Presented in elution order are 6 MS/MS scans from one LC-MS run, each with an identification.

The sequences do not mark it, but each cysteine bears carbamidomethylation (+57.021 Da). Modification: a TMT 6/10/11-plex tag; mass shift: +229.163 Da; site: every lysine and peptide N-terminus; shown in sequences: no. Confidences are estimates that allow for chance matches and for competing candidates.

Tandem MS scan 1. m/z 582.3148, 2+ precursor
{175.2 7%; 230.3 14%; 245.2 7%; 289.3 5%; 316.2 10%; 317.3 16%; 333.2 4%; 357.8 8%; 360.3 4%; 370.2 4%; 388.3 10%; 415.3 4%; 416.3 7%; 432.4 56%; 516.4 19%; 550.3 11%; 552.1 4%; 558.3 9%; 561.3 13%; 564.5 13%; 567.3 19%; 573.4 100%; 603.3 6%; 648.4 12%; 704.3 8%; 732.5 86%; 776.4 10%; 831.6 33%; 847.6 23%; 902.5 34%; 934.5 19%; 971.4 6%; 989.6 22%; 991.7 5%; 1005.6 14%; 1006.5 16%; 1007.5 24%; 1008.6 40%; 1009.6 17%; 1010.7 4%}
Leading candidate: SAQSEVASR [high]
Monoisotopic mass: 1162.6145 Da; Precursor mass error: +0.5 ppm; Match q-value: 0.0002; Protein's organism: Paratrimastix pyriformis
Explained peaks: 175.2 y_1 | 245.2 y_2-NH3 | 289.3 a_1 | 316.2 y_3-NH3 | 317.3 b_1 | 333.2 y_3 | 360.3 a_2 | 370.2 b_2-H2O | 388.3 b_2 | 432.4 y_4 | 516.4 b_3 | 561.3 y_5 | 573.4 precursor-H2O++ | 648.4 y_6 | 732.5 b_5 | 776.4 y_7 | 831.6 b_6 | 847.6 y_8 | 902.5 b_7 | 971.4 b_8-H2O | 989.6 b_8

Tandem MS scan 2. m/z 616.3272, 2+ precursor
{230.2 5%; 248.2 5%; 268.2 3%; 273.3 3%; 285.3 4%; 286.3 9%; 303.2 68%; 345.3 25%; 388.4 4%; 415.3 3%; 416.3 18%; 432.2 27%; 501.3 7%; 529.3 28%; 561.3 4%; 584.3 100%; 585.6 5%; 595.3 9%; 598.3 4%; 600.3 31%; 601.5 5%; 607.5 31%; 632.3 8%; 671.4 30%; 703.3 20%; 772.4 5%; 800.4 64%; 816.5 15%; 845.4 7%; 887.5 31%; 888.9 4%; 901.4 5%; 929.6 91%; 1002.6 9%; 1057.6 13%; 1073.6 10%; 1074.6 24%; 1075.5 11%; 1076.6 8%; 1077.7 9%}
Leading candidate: DAIAAEEQR [high]
Monoisotopic mass: 1230.6407 Da; Precursor mass error: -0.7 ppm; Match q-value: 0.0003; Protein's organism: Paratrimastix pyriformis
Explained peaks: 285.3 y_2-H2O | 286.3 y_2-NH3 | 303.2 y_2 | 345.3 b_1 | 388.4 a_2 | 415.3 y_3-NH3 | 416.3 b_2 | 432.2 y_3 | 501.3 a_3 | 529.3 b_3 | 561.3 y_4 | 600.3 b_4 | 607.5 precursor-H2O++ | 632.3 y_5 | 671.4 b_5 | 703.3 y_6 | 772.4 a_6 | 800.4 b_6 | 816.5 y_7 | 887.5 y_8 | 929.6 b_7 | 1057.6 b_8

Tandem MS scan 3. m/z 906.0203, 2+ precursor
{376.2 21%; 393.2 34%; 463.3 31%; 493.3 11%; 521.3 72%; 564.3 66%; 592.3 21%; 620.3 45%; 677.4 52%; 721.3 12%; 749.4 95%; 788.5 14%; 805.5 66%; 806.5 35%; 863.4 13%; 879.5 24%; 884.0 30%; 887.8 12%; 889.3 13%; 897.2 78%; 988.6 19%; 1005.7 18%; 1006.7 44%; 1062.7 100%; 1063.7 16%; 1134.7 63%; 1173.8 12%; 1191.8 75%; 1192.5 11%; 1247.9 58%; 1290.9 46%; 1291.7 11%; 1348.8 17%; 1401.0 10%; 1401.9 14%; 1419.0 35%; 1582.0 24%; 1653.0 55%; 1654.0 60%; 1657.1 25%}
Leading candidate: YQVEGTVQITSK [high]
Monoisotopic mass: 1810.0242 Da; Precursor mass error: +1.0 ppm; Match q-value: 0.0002; Protein's organism: Paratrimastix pyriformis
Explained peaks: 376.2 y_1 | 393.2 b_1 | 463.3 y_2 | 493.3 a_2 | 521.3 b_2 | 564.3 y_3 | 592.3 a_3 | 620.3 b_3 | 677.4 y_4 | 721.3 a_4 | 749.4 b_4 | 788.5 b_5-H2O or y_5-NH3 | 805.5 y_5 | 879.5 a_6 | 889.3 b_6-H2O | 897.2 precursor-H2O++ | 988.6 b_7-H2O or y_7-NH3 | 1005.7 y_7 | 1006.7 b_7 | 1062.7 y_8 | 1063.7 y_8 isotope | 1134.7 b_8 | 1173.8 y_9-H2O | 1191.8 y_9 | 1247.9 b_9 | 1290.9 y_10 | 1348.8 b_10 | 1401.0 y_11-H2O | 1401.9 y_11-NH3 | 1419.0 y_11

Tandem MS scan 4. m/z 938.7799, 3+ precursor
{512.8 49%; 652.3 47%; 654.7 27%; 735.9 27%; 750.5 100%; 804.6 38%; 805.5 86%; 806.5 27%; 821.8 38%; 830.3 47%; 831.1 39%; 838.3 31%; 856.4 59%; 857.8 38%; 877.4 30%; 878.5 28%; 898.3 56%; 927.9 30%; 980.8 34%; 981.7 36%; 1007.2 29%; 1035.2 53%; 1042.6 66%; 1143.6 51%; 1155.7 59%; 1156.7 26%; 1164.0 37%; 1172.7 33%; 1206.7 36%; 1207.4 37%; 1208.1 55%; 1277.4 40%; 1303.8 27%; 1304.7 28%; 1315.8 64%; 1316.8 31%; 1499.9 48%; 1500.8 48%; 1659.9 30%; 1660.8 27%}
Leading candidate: ELPEGTWICPVCHEMQELNSR [high]
Monoisotopic mass: 2813.3138 Da; Precursor mass error: +1.4 ppm; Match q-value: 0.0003; Protein's organism: Paratrimastix pyriformis
Explained peaks: 652.3 y_10++ | 750.5 y_12++ | 830.3 y_13++ | 856.4 b_6 | 877.4 y_7 | 1035.2 b_15++ | 1042.6 b_7 | 1143.6 y_9 | 1155.7 b_8 | 1156.7 b_8 isotope | 1164.0 b_17++ | 1277.4 b_19++ | 1303.8 y_10 | 1304.7 y_10 isotope | 1315.8 b_9 | 1316.8 b_9 isotope | 1499.9 y_12 | 1500.8 y_12 isotope | 1659.9 y_13 | 1660.8 y_13 isotope

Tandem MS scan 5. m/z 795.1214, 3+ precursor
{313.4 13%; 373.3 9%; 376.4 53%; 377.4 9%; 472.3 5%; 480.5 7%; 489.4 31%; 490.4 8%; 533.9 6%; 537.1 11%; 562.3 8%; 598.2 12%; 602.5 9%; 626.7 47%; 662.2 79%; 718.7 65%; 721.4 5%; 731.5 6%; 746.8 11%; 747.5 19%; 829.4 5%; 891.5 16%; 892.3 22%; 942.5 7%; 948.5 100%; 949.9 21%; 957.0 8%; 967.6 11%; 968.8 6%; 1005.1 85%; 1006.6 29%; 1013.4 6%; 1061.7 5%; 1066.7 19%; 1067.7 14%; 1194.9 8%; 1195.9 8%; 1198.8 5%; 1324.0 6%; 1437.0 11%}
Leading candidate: QLSYFVVGAGAIGCELLK [high]
Monoisotopic mass: 2382.3387 Da; Precursor mass error: +1.5 ppm; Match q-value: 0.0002; Protein's organism: Paratrimastix pyriformis
Explained peaks: 376.4 y_1 | 377.4 y_1 isotope | 472.3 y_2-NH3 | 489.4 y_2 | 490.4 y_2 isotope | 533.9 b_7++ | 562.3 b_8++ | 598.2 b_9++ | 602.5 y_3 | 626.7 b_10++ | 662.2 b_11++ | 718.7 b_12++ | 721.4 b_4 | 731.5 y_4 | 746.8 b_13++ | 891.5 y_5 or b_15++ | 948.5 y_6 | 957.0 y_16++ | 967.6 b_6 | 968.8 b_6 isotope | 1013.4 y_17++ | 1061.7 y_7 | 1066.7 b_7 | 1067.7 b_7 isotope | 1194.9 b_9

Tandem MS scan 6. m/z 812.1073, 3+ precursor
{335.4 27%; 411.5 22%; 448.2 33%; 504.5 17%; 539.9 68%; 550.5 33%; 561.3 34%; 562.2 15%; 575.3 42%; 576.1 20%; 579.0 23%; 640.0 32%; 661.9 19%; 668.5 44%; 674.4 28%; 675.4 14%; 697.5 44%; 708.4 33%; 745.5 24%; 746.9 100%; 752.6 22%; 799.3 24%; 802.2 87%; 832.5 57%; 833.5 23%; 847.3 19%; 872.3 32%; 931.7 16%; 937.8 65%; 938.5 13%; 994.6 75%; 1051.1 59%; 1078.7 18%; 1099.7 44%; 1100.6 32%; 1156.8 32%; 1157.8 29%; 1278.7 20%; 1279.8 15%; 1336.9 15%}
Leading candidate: FMSLIADAAEGPAVSALLLCR [high]
Monoisotopic mass: 2433.2963 Da; Precursor mass error: +1.6 ppm; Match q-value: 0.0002; Protein's organism: Paratrimastix pyriformis
Explained peaks: 411.5 b_5++ | 448.2 y_3 | 504.5 b_7++ | 550.5 y_10++ | 561.3 y_4 | 562.2 y_4 isotope | 579.0 y_11++ | 640.0 b_10++ | 668.5 b_11++ | 674.4 y_5 | 675.4 y_5 isotope | 708.4 b_4 | 745.5 y_6 | 752.6 b_13++ | 802.2 b_14++ | 832.5 y_7 | 833.5 y_7 isotope | 872.3 b_16-H2O++ | 931.7 y_8 | 937.8 b_17++ | 1078.7 b_8 | 1099.7 y_10 | 1100.6 y_10 isotope | 1156.8 y_11 | 1157.8 y_11 isotope | 1278.7 b_10 | 1279.8 b_10 isotope

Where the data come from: The sample was sourced from Paratrimastix pyriformis. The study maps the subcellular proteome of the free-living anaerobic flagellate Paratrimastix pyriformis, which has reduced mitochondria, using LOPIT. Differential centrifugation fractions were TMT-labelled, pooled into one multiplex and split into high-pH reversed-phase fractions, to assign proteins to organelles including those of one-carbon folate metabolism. The sample: material: cells; tmt channels: differential centrifugation subcellular fractions (LOPIT). For digestion, trypsin was used. Fragmentation was carried out by CID, with Orbitrap Fusion as the instrument. Low-resolution MS/MS; allow 0.5 m/z on fragment masses.